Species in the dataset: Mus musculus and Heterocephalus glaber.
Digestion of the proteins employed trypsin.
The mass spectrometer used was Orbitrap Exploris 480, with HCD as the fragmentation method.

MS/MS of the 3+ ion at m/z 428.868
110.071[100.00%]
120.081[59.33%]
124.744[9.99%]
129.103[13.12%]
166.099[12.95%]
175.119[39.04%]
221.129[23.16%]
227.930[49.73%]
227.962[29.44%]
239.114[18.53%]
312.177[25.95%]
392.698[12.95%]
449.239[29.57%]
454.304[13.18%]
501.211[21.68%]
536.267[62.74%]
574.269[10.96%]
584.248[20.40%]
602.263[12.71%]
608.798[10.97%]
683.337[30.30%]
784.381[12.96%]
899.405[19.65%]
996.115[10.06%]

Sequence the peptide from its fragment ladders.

Taking the precursor at m/z 428.868 with its charge of 3+, we get a neutral mass of 1283.582 Da.

From a start of water plus a proton (19.018), the y ions read from the C-terminal end:
y1 175.119: +156.101 = R
y2 312.177: +137.058 = H
y3 449.239: +137.062 = H
y4 536.267: +87.028 = S
y5 683.337: +147.070 = F
y6 784.381: +101.044 = T
y7 899.405: +115.024 = D
From the final y ion to the whole peptide (MH+): 385.18 = a stretch that the mass alone does not identify

b series | from N-terminus | start H+ (1.007):
b2 239.114: +238.107 = a gap consistent with H + T
b4 501.211: +262.097 = a gap consistent with D + F, or M + M
b5 602.263: +101.052 = T

From b 239.114, y 899.405 and the neutral mass: 147.08 = F

The steps fix [gap 238.107]FDTFSHHR, where a mass stands for residues that they leave open.

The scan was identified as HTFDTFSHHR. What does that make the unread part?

The gap of 238.107 is HT, calculated 238.107.
The whole peptide comes to 1283.580 Da, against 1283.582 measured.

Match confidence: very strong
Annotated peaks:
110.07	Imm-H
120.08	Imm-F
175.12	y1
239.11	b2
312.18	y2
392.70	y6++
449.24	y3
501.21	b4
536.27	y4
574.27	y9++
584.25	b5-H2O
602.26	b5
683.34	y5
784.38	y6
899.41	y7